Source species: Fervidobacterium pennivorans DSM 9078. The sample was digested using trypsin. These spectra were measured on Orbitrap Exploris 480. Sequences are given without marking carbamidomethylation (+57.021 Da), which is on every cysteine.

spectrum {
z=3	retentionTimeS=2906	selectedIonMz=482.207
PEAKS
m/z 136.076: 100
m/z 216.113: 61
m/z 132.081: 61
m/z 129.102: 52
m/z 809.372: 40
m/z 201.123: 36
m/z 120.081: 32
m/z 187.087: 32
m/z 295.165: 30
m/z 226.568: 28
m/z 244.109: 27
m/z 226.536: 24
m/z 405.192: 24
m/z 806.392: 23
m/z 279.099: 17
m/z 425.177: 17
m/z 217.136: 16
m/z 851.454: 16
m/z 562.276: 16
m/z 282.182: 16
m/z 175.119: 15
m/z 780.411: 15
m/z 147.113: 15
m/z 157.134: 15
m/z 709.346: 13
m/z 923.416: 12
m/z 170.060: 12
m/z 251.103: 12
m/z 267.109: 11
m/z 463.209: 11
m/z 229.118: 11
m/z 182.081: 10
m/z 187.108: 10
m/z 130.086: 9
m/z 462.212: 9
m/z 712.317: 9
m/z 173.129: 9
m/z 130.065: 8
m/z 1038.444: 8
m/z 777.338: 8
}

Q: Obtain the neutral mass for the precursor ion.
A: 1443.599 Da, which is the difference m/z − 1.00728 multiplied by 3.

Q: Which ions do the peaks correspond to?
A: 425.177 -> y4; 712.317 -> y6; 809.372 -> y7; 405.192 -> y7²⁺; 923.416 -> y8; 462.212 -> y8²⁺; 1038.444 -> y9; 244.109 -> b2; 216.113 -> a2; 136.076 -> imm Y

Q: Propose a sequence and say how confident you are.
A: GWYDNPMRPGHD
Match confidence: confident
Not ruled out: none close

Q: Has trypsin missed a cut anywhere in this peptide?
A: None were missed.

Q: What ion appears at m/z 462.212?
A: m/z 462.212 = y8²⁺; the last 8 residues (NPMRPGHD), charge 2+.